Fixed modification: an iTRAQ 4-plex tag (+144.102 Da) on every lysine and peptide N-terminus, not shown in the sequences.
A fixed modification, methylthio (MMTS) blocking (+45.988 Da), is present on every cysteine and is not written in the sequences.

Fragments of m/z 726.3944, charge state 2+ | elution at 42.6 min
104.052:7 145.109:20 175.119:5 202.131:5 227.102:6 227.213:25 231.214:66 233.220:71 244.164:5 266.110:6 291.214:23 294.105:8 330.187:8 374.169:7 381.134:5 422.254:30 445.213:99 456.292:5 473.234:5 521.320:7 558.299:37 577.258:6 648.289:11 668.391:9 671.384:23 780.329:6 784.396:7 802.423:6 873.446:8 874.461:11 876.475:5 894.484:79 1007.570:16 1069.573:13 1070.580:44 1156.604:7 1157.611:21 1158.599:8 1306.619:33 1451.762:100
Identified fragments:
y1 +K	291.21
y2 +M	422.25
y3 +V	521.32
y4 +F	668.39
y6 +PE	894.48
y7 +I	1007.57
b1 +G	202.13
b2 +Q	330.19
b3 +D	445.21
b4 +I	558.30
b6 +PE	784.40
y6-H2O	876.48
internal PEF	374.17
immonium M	104.05
tag ion	145.11
Proposed sequence: GQDIPEFVMK
Estimated probability: 99%
PTMs: only the fixed ones | Formula: C60[13C]6H106N14[15N]2O18S | Precursor error: +0.6 ppm | Intensity explained: 42% | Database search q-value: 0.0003 | Stretches of unproven order: P5-E6

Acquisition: Species listed for the study: Triticum aestivum and Triticum turgidum subsp. durum. Sample details: material: wholemeal flour (grain); extract: total extractable protein (50% 1-propanol, Tris-HCl, DTT), tryptic peptides; itraq mix: control cultivar (114, 116) and ATI-silenced line (115, 117). Protease for the digest: trypsin. MS/MS acquired on Q Exactive HF.